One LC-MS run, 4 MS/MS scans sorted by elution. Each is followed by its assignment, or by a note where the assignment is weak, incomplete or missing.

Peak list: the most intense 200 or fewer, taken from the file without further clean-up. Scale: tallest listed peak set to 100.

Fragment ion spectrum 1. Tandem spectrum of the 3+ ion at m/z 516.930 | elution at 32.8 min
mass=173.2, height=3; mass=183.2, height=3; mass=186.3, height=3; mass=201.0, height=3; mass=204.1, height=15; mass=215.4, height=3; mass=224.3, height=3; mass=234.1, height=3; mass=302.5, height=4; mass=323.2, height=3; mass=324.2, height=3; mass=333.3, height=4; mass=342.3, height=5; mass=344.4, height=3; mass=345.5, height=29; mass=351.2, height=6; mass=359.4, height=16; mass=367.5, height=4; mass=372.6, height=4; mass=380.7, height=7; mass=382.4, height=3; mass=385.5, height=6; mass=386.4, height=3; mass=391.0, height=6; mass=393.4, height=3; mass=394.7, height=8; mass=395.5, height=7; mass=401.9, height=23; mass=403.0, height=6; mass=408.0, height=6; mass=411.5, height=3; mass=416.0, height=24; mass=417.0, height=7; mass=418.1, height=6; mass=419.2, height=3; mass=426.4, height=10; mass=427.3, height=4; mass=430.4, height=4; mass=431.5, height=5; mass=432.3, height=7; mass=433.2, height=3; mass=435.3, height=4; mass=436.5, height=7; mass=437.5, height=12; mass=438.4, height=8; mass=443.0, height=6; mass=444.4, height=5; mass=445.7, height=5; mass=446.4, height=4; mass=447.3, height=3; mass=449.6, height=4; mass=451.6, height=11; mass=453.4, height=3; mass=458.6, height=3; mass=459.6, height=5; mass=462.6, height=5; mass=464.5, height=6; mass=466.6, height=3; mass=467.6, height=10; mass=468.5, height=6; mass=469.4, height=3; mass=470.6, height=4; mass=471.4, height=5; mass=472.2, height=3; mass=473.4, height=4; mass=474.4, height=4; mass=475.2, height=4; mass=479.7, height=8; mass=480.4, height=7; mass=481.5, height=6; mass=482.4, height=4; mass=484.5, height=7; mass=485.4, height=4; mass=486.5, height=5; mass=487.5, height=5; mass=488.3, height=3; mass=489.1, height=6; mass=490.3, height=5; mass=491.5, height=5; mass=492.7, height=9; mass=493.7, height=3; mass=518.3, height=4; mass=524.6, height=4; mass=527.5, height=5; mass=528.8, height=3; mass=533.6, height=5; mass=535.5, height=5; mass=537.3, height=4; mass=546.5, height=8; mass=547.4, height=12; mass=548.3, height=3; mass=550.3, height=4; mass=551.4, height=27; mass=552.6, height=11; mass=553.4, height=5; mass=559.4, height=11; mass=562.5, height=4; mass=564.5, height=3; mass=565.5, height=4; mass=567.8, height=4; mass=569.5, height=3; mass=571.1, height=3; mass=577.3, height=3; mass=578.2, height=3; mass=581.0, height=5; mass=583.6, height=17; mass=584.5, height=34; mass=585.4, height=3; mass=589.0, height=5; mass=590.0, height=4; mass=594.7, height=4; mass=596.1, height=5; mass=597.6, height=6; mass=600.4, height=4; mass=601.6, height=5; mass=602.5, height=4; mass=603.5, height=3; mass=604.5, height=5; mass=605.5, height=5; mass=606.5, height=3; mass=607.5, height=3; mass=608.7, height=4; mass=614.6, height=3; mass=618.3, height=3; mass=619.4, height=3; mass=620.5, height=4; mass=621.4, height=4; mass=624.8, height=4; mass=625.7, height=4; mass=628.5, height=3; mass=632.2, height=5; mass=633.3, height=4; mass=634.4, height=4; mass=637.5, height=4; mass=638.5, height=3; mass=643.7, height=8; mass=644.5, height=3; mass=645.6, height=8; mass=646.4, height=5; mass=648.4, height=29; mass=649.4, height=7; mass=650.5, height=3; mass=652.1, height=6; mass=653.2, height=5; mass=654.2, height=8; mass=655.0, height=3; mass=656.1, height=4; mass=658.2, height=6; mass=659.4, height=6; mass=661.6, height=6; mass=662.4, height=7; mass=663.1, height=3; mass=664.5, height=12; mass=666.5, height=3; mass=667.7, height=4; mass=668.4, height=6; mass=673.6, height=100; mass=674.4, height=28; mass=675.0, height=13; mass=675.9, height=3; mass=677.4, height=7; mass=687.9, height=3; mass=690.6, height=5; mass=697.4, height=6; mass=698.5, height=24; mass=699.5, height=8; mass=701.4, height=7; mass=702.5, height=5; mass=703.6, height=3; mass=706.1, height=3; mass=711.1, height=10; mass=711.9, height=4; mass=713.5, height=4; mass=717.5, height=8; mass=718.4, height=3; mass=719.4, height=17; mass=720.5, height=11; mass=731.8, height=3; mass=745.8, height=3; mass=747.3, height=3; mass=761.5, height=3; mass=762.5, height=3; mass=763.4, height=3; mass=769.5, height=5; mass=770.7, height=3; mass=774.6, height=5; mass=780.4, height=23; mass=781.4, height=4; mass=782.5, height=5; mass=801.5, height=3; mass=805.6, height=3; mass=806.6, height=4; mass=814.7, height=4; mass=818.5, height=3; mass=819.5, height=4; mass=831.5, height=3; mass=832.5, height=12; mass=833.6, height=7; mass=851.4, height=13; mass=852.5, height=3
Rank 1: RPLLAFACDDKDGK
Match confidence: 0.90
Source protein: THO complex subunit 3 (THOC3, Q96J01)
Identified fragments: 204.1 (y2+) | 780.4 (y7+) | 851.4 (y8+) | 426.4 (y8++) | 648.4 (y12++) | 551.4 (b5+) | 698.5 (b6+) | 769.5 (b7+) | 673.6 (b12++) | 664.5 (b12-H2O++) | 552.6 (b5+ iso1) | 699.5 (b6+ iso1) | 770.7 (b7+ iso1) | 781.4 (y7+ iso1) | 852.5 (y8+ iso1)

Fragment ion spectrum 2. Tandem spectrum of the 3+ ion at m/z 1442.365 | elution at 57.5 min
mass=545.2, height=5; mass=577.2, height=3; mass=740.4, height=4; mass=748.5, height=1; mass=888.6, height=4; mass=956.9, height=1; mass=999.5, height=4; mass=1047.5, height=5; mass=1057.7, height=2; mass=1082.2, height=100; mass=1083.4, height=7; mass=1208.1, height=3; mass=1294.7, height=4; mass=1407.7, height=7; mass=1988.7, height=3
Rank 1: M[Oxidation]QTSNQM[Oxidation]QTDSLSPSPNPVSPVPLNNPTSAPRYGTVIPNR
Match confidence: 0.30
Also possible: M[Oxidation]QTSNQMQTDSLSP[Oxidation]SPNPVSPVPLNNPTSAPRYGTVIPNR, 0.05; M[Oxidation]QTSNQMQTDSLSPSP[Oxidation]NPVSPVPLNNPTSAPRYGTVIPNR, 0.05; M[Oxidation]QTSNQMQTDSLSPSPNP[Oxidation]VSPVPLNNPTSAPRYGTVIPNR, 0.05
The fragments leave the site open.
Identified fragments (top candidate): 1082.2 (b20++ or y20++)

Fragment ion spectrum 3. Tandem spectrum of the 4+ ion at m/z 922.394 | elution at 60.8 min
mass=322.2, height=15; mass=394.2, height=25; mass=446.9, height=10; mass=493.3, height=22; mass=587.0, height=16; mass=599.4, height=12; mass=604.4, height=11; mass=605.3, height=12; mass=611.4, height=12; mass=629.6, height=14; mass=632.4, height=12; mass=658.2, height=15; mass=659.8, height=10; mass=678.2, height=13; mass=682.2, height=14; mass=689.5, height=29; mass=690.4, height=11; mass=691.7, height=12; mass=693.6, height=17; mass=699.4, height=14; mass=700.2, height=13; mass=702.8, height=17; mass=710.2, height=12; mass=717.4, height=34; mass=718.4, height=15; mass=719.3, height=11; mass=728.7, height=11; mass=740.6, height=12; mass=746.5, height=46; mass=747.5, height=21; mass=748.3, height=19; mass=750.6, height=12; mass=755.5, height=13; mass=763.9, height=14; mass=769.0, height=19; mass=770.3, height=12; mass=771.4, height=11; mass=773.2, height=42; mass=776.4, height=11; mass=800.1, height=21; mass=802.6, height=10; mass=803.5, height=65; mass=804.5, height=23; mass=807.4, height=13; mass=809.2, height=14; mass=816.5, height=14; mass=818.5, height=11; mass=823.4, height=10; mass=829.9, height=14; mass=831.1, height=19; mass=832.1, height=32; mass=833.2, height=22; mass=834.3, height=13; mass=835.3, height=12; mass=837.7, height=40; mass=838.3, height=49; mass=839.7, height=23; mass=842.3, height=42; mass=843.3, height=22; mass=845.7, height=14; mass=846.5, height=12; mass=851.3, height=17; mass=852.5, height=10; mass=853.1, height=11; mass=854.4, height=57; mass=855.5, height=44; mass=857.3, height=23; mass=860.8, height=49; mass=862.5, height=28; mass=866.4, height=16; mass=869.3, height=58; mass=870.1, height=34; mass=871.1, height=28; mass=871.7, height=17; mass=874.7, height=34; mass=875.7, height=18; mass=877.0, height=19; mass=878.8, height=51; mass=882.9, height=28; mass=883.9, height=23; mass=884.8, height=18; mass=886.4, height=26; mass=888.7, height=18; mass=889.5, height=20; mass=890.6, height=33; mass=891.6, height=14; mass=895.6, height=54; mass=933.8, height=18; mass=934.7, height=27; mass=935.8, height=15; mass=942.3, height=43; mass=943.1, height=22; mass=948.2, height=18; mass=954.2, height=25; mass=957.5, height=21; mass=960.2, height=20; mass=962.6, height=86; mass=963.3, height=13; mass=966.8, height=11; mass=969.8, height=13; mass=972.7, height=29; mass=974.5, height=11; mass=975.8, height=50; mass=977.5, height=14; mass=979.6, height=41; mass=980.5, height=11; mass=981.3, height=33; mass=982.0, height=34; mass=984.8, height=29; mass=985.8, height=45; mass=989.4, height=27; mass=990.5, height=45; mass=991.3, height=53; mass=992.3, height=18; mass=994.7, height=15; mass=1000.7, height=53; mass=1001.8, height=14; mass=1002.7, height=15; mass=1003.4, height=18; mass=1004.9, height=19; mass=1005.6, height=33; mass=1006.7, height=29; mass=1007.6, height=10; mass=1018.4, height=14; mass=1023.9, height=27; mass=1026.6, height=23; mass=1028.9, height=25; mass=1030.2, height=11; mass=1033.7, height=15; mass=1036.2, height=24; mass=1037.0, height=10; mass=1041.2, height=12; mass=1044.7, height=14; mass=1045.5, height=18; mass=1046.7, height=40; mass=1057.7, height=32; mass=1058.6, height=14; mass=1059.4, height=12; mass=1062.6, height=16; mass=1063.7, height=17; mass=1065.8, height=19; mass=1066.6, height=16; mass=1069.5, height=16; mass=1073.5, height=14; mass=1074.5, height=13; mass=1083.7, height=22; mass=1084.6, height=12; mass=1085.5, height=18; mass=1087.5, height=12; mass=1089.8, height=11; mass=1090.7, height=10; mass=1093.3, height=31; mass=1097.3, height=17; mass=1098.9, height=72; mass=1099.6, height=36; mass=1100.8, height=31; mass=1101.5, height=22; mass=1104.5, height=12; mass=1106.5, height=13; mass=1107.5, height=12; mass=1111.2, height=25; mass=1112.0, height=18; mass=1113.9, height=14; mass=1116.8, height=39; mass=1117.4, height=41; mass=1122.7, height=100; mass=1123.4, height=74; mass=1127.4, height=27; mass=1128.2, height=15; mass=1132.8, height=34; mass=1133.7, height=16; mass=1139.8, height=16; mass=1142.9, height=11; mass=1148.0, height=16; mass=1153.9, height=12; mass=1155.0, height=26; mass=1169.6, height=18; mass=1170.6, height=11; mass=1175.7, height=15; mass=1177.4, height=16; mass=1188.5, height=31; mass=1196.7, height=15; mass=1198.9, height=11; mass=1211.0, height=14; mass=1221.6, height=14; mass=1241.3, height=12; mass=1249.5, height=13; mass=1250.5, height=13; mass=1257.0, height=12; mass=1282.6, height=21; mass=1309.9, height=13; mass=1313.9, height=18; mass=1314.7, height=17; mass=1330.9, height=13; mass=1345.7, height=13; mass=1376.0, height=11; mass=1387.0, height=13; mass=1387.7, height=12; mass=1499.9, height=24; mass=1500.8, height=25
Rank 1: SAYPGQITSNM[+15.9949]FCAGYLEGGKDSCQGDSGGPVVCSGK
Match confidence: 0.90
Source protein: Serine protease 1 (PRSS1, P00760)
Identified fragments: 394.2 (y4+) | 493.3 (y5+) | 746.5 (y8+) | 803.5 (y9+) | 890.6 (y10+) | 1005.6 (y11+) | 869.3 (y19++) | 990.5 (y21++) | 1122.7 (y34+++) | 322.2 (b3+) | 604.4 (b6+) | 717.4 (b7+) | 818.5 (b8+) | 975.8 (b18++) | 1499.9 (b30++) | 718.4 (b7+ iso1) | 747.5 (y8+ iso1) | 804.5 (y9+ iso1) | 891.6 (y10+ iso1)

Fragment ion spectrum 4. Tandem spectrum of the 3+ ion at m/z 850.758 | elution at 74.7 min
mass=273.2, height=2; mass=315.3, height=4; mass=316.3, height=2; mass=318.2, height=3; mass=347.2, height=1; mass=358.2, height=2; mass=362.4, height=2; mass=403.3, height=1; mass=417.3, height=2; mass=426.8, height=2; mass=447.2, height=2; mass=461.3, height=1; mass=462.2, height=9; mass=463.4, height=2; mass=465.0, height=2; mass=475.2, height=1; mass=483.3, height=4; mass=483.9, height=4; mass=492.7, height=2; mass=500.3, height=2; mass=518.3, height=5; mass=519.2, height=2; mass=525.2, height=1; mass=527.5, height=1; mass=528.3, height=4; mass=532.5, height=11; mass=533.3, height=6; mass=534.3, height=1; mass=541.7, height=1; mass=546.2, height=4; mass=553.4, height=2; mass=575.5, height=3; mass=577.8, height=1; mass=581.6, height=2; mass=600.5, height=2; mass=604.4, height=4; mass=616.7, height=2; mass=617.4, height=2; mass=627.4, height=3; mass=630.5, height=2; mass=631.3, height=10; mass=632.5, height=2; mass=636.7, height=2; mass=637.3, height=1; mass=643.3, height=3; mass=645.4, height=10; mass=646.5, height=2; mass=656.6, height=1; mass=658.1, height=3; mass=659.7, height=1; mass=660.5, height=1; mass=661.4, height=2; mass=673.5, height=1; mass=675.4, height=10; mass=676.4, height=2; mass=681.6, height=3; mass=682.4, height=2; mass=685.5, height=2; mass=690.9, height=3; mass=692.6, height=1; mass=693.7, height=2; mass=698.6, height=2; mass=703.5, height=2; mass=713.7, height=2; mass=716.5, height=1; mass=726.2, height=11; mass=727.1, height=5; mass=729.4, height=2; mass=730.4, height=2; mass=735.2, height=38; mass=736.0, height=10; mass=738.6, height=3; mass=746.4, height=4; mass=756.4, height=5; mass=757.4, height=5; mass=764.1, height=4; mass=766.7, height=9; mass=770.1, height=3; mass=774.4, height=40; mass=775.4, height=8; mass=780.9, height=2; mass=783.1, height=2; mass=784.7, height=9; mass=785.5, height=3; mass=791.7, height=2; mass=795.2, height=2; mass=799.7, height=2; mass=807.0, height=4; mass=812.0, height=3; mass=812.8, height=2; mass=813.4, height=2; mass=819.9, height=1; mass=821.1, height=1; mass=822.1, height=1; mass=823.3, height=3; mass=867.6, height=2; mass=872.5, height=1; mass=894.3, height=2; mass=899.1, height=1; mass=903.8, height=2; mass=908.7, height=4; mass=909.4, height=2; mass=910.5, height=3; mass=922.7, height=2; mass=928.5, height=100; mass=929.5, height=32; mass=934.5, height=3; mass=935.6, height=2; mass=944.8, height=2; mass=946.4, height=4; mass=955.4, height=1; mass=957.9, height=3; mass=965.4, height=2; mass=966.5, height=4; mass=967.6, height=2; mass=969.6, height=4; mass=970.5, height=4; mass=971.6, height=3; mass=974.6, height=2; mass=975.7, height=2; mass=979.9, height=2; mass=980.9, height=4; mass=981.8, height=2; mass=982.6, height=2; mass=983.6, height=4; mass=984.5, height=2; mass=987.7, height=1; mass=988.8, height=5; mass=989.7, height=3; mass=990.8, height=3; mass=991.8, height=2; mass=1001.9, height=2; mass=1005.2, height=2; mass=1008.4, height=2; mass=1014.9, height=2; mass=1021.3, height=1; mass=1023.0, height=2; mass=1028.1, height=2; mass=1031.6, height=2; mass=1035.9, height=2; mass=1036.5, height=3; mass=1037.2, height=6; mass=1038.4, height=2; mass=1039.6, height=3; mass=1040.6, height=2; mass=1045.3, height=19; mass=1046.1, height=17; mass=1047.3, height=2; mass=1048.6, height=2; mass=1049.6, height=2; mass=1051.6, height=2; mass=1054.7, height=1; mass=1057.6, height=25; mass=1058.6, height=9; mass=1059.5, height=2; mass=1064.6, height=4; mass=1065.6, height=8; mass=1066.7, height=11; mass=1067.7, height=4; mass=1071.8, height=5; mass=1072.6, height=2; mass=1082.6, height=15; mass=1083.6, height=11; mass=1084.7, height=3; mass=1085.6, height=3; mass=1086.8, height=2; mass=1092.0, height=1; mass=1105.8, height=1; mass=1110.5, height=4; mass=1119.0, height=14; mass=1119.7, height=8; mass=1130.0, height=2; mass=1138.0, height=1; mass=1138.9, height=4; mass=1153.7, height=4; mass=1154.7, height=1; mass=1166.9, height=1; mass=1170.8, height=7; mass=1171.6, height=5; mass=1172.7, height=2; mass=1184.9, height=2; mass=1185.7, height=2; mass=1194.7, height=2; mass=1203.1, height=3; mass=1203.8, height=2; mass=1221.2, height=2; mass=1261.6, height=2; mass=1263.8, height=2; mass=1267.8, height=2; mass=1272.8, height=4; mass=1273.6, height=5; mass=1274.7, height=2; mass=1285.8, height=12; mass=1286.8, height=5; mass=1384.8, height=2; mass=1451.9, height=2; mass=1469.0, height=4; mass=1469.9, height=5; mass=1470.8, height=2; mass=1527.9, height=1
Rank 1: QFASLEHGIVPVTSDCQYLFPAK
Match confidence: 0.90
Source protein: THO complex subunit 5 (THOC5, Q13769)
Identified fragments: 315.3 (y3+) | 462.2 (y4+) | 575.5 (y5+) | 969.6 (y8+) | 735.2 (y13++) | 784.7 (y14++) | 983.6 (b9+) | 1082.6 (b10+) | 1045.3 (b19++) | 1119.0 (b20++) | 726.2 (y13-H2O++ or y13-NH3++) | 463.4 (y4+ iso1) | 984.5 (b9+ iso1) | 1083.6 (b10+ iso1)

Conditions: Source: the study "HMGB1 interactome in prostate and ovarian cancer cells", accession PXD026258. Organism(s): Homo sapiens. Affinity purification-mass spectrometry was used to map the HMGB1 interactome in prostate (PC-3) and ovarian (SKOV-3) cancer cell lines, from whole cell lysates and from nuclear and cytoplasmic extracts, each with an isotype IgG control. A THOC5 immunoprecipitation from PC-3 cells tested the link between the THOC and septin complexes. Conditions of this sample: strain: PC-3; material: cancer cells; treatment: anti-THOC5 immunoprecipitation. The digestion used trypsin. Fragmentation was carried out by CID, with LTQ Orbitrap Velos as the instrument. MS2 resolution: low (0.5 m/z tolerance).